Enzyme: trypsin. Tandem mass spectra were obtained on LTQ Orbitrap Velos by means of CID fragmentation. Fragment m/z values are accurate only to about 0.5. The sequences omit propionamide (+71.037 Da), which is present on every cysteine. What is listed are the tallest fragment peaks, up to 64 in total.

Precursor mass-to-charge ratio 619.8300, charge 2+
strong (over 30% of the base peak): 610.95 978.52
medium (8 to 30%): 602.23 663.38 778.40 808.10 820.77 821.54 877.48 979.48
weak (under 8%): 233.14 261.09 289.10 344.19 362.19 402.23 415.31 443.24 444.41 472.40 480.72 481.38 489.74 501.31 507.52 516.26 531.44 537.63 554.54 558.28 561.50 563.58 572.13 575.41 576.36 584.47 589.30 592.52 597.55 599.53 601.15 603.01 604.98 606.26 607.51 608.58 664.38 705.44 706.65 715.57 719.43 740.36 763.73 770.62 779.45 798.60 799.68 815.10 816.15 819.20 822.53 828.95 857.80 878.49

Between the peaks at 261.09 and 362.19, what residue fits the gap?
The spacing of 101.10 matches threonine (T), whose residue mass is 101.05.

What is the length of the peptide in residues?
10 amino acid residues.

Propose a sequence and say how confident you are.
* IFTVDFNLNR (almost certain, 99%)

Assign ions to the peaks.
402.23 y3+ | 516.26 y4+ | 663.38 y5+ | 778.40 y6+ | 877.48 y7+ | 978.52 y8+ | 489.74 y8++ | 261.09 b2+ | 362.19 b3+ | 576.36 b5+ | 344.19 b3-H2O+ | 443.24 b4-H2O+ | 558.28 b5-H2O+ | 705.44 b6-H2O+ | 233.14 a2+ | 610.95 precursor-H2O++ | 664.38 y5+ isotope | 779.45 y6+ isotope | 878.49 y7+ isotope | 979.48 y8+ isotope

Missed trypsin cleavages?
Missed sites: 0.

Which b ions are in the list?
b2, b3 and b5.

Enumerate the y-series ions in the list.
y3, y4, y5, y6, y7 and y8.